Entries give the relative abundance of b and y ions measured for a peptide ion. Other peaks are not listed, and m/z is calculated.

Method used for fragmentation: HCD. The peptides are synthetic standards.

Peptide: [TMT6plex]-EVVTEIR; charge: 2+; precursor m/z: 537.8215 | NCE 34
175.119 30.0 "y1"
288.203 100.0 "y2"
359.213 14.0 "b1"
417.246 1.0 "y3"
458.281 11.0 "b2"
518.293 2.0 "y4"
557.350 18.0 "b3"
617.362 4.0 "y5"
658.397 14.0 "b4"
716.430 11.0 "y6"
787.440 73.0 "b5"
900.524 9.0 "b6"

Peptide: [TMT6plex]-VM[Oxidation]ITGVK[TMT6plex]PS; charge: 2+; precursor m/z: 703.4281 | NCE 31
203.103 6.0 "y2"
329.239 44.0 "b1"
476.274 16.0 "b2"
560.361 19.0 "y3"
589.358 11.0 "b3"
602.380 100.0 "b7 2+"
650.907 7.0 "b8 2+"
659.429 5.0 "y4"
690.406 8.0 "b4"
716.450 19.0 "y5"
747.427 4.0 "b5"
817.498 21.0 "y6"
846.496 9.0 "b6"
930.582 12.0 "y7"
1077.618 10.0 "y8"

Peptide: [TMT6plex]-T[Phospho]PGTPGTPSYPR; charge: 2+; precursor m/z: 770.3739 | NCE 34
175.119 5.0 "y1"
272.172 14.0 "y2"
411.184 100.0 "b1"
435.235 4.0 "y3"
437.725 1.0 "y8 2+"
565.258 3.0 "b3"
619.320 15.0 "y5"
666.306 1.0 "b4"
720.367 3.0 "y6"
777.389 3.0 "y7"
874.442 34.0 "y8"
975.489 4.0 "y9"
1032.511 5.0 "y10"
1129.564 80.0 "y11"

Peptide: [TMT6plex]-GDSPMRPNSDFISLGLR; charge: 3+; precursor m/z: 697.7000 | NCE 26
175.119 21.0 "y1"
288.203 2.0 "y2"
345.224 2.0 "y3"
402.219 55.0 "b2"
437.226 35.0 "b6 2+"
489.251 7.0 "b3"
545.341 4.0 "y5"
586.303 2.0 "b4"
609.828 9.0 "y11 2+"
643.803 75.0 "b10 2+"
658.425 3.0 "y6"
717.344 11.0 "b5"
773.880 9.0 "b12 2+"
801.925 3.0 "y14 2+"
805.493 32.0 "y7"
817.396 12.0 "b13 2+"
845.441 100.0 "y15 2+"
902.448 24.0 "b15 2+"
902.954 20.0 "y16 2+"
920.520 2.0 "y8"
958.991 19.0 "b16 2+"
1007.552 4.0 "y9"
1218.648 16.0 "y11"

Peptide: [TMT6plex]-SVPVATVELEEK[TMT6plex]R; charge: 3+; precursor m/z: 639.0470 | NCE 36
175.119 13.0 "y1"
266.692 23.0 "y2 2+"
317.202 24.0 "b1"
331.213 11.0 "y3 2+"
395.735 2.0 "y4 2+"
416.271 41.0 "b2"
452.277 23.0 "y5 2+"
516.798 4.0 "y6 2+"
532.377 5.0 "y2"
566.332 4.0 "y7 2+"
612.392 17.0 "b4"
616.856 6.0 "y8 2+"
652.375 7.0 "y9 2+"
661.419 4.0 "y3"
683.429 16.0 "b5"
701.909 4.0 "y10 2+"
750.435 100.0 "y11 2+"
784.477 13.0 "b6"
790.462 5.0 "y4"
799.969 16.0 "y12 2+"
871.011 15.0 "b12 2+"
883.545 4.0 "b7"
903.546 6.0 "y5"
1012.588 10.0 "b8"
1032.589 10.0 "y6"
1131.657 5.0 "y7"
1232.705 5.0 "y8"
1254.714 2.0 "b10"
1303.742 7.0 "y9"
1383.757 4.0 "b11"
1402.810 2.0 "y10"
1499.863 7.0 "y11"

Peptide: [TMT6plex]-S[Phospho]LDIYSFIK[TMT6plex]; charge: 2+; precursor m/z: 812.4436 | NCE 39
376.276 100.0 "y1"
397.169 25.0 "b1"
489.360 35.0 "y2"
625.280 22.0 "b3"
636.428 23.0 "y3"
723.460 33.0 "y4"
738.364 8.0 "b4"
886.524 23.0 "y5"
901.427 3.0 "b5"
999.608 17.0 "y6"
1114.635 7.0 "y7"
1227.719 5.0 "y8"

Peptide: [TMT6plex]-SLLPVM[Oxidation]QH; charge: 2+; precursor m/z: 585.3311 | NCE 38
156.077 67.0 "y1"
284.135 5.0 "y2"
317.202 9.0 "b1"
430.286 30.0 "b2"
431.171 5.0 "y3"
543.370 100.0 "b3"
627.292 5.0 "y5"
640.423 8.0 "b4"
739.492 34.0 "b5"
886.527 6.0 "b6"
1014.586 3.0 "b7"